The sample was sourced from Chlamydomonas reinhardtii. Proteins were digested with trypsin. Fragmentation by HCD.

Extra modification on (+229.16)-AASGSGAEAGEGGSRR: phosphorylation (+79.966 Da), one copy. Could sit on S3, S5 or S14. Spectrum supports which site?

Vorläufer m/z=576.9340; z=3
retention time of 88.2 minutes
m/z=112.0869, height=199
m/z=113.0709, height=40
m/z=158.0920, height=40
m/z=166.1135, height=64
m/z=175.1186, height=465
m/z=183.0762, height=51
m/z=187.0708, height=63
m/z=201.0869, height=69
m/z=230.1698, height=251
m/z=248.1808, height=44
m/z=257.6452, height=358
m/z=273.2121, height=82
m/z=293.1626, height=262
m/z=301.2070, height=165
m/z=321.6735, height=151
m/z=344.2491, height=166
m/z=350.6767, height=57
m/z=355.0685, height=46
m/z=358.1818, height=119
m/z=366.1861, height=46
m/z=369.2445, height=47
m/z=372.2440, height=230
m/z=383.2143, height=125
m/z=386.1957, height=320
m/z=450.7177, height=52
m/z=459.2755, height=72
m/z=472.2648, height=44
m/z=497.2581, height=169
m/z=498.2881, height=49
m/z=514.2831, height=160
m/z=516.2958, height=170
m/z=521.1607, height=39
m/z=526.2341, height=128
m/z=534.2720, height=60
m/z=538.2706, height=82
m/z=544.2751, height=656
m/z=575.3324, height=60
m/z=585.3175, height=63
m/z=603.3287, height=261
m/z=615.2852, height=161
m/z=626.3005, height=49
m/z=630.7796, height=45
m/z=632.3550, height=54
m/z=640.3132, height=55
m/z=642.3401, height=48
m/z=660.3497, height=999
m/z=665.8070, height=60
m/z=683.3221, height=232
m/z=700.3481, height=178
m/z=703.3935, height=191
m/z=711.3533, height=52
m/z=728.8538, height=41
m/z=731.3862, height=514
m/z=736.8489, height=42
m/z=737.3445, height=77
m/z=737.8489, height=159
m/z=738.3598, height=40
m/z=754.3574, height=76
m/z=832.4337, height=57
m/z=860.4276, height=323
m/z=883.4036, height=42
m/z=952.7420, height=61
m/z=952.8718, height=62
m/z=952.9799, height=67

Compatible with b6 at 660.3497, b7 at 731.3862 and b8 at 860.4276: S14. Not compatible: S5. The observation of b6 at 660.3497, b7 at 731.3862 and b8 at 860.4276 is consistent with S14 and inconsistent with S3. So it is S14: (+229.16)-AASGSGAEAGEGGS(+79.97)RR.

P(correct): 0.99
Fragment annotation: [(175.12, "y1 +R"), (166.11, "y2++ +R"), (301.21, "b1 +(+229.16)-A"), (372.24, "b2 +A"), (459.28, "b3 +S"), (516.30, "b4 +G"), (603.33, "b5 +S"), (660.35, "b6 +G"), (731.39, "b7 +A"), (860.43, "b8 +E"), (158.09, "y1-NH3"), (514.28, "y5-H3PO4"), (257.65, "y5-H3PO4++"), (700.35, "y7-H3PO4"), (350.68, "y7-H3PO4++"), (386.20, "y8-H3PO4++"), (450.72, "y9-H3PO4++"), (665.81, "y15-H3PO4++"), (498.29, "b4-H2O"), (585.32, "b5-H2O"), (642.34, "b6-H2O"), (728.85, "b15-H3PO4++"), (273.21, "a1"), (344.25, "a2"), (575.33, "a5"), (632.36, "a6"), (703.39, "a7"), (832.43, "a8"), (544.28, "prec-H3PO4+++"), (183.08, "int(AE-H2O)"), (187.07, "int(GE)"), (201.09, "int(AE)"), (112.09, "immonium R-NH3"), (230.17, "tag ion")]